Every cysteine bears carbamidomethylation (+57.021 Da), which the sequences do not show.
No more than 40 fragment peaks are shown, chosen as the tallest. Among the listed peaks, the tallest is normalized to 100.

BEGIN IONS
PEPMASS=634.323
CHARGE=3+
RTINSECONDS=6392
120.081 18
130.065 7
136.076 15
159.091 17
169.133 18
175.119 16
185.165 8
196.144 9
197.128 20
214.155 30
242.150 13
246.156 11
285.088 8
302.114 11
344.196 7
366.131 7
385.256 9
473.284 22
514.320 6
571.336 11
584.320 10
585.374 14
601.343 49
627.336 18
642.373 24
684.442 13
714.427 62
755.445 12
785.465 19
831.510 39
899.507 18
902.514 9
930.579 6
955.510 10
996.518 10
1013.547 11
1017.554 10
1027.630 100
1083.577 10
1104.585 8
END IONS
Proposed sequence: WDATATELNNALQNLAR - 0.99
Mods: none; Intensity explained: 36%; Bonds covered: 9 of 16; Protein's organism: Mycobacterium tuberculosis; Order taken from the database: W1-D2, A3-L8, N14-L15
Marked peaks: 175.119 (y1), 246.156 (y2), 473.284 (y4), 601.343 (y5), 714.427 (y6), 785.465 (y7), 899.507 (y8), 1013.547 (y9), 302.114 (b2), 584.320 (y5-NH3), 996.518 (y9-NH3), 159.091 (imm(W))
Another precursor seems to contribute: QIPVFVLTPVR, charge 2, m/z 634.89; its peaks: 242.150 (b2), 585.374 (y5), 684.442 (y6), 831.510 (y7), 930.579 (y8), 1027.630 (y9)

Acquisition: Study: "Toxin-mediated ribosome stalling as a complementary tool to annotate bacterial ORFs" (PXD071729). Species of origin: Mycobacterium tuberculosis H37Rv. enzyme=trypsin. Acquisition was done on Orbitrap Eclipse.